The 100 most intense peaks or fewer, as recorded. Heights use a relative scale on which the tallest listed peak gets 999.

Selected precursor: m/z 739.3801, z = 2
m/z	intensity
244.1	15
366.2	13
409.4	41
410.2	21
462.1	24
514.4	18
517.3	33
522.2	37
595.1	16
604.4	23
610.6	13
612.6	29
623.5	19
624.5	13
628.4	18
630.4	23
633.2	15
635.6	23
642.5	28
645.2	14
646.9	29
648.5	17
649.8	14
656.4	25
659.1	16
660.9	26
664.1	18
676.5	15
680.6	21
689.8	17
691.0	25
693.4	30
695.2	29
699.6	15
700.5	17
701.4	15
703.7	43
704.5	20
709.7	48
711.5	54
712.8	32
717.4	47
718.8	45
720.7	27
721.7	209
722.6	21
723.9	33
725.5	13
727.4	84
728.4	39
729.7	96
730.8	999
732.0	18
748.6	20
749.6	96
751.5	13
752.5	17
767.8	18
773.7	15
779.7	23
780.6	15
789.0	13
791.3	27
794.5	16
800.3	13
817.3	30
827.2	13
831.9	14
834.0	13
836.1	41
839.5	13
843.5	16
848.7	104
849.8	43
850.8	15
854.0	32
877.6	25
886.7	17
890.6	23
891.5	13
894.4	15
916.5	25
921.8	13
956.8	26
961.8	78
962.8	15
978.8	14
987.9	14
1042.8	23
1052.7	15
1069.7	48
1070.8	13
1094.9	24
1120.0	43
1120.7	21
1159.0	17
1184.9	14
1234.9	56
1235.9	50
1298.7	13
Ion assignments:
ion	m/z
y_3 +DFK	409.4
y_5 +LL	635.6
y_6 +N	749.6
y_7 +V	848.7
y_8 +L	961.8
y_10 +GT	1120.0
y_11 +D	1234.9
b_5	517.3
b_6 +L	630.4
b_7 +V	729.7
b_9 +NL	956.8
b_10 +L	1069.7
b_6-H2O	612.6
b_7-H2O	711.5
precursor-H2O²⁺	730.8
y_7 isotope	849.8
y_8 isotope	962.8
b_10 isotope	1070.8
y_11 isotope	1235.9
Assignment: DQDGTLVNLLDFK
Estimated confidence: high
Other contenders: none close
Mass error: -0.3 ppm
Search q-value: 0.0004
Precursor neutral mass: 1476.746 Da

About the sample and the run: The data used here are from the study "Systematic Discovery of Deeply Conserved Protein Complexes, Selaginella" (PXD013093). The analysed material came from Selaginella moellendorffii. Sample details: run type: fraction series; material: green tissue; extract: native protein extract, size exclusion chromatography; fraction: SEC fraction 33. The peptides come from proteins digested with trypsin. Tandem mass spectra were obtained on Orbitrap Fusion Lumos. Expect fragment mass errors of up to 0.5 m/z.